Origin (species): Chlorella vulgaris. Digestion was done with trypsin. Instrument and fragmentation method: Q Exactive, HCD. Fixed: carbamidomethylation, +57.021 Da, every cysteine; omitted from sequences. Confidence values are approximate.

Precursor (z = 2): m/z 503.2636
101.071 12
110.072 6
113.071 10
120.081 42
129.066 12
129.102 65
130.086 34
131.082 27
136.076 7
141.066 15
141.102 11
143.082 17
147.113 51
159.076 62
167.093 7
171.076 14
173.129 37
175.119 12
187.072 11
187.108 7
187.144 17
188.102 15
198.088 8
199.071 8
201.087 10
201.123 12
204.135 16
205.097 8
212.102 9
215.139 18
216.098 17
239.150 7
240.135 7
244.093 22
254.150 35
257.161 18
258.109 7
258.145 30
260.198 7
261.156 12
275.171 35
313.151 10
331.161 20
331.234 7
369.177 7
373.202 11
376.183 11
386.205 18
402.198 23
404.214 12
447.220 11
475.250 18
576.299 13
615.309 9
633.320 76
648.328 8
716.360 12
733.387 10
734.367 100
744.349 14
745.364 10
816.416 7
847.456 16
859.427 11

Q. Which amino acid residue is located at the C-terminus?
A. Lysine (K)

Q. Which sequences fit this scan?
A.
  ASLTGTAEQK - 0.99

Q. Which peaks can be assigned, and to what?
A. y1+ at 147.113, y2+ at 275.171, y3+ at 404.214, y4+ at 475.250, y5+ at 576.299, y6+ at 633.320, y7+ at 734.367, y8+ at 847.456, b2+ at 159.076, y1-H2O+ at 129.102, y1-NH3+ at 130.086, y2-H2O+ at 257.161, y2-NH3+ at 258.145, y3-H2O+ at 386.205, y6-H2O+ at 615.309, y7-H2O+ at 716.360, b2-H2O+ at 141.066, b3-H2O+ at 254.150, a2+ at 131.082, internal SL-CO at 173.129, internal LT-CO at 187.144, internal AE at 201.087, internal SL at 201.123, internal LT at 215.139, internal EQ at 258.109, internal TGTA at 331.161, imm(Q) at 101.071

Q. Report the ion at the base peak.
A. m/z 734.367 is labelled y7+, which refers to the last 7 residues (TGTAEQK), charge 1+.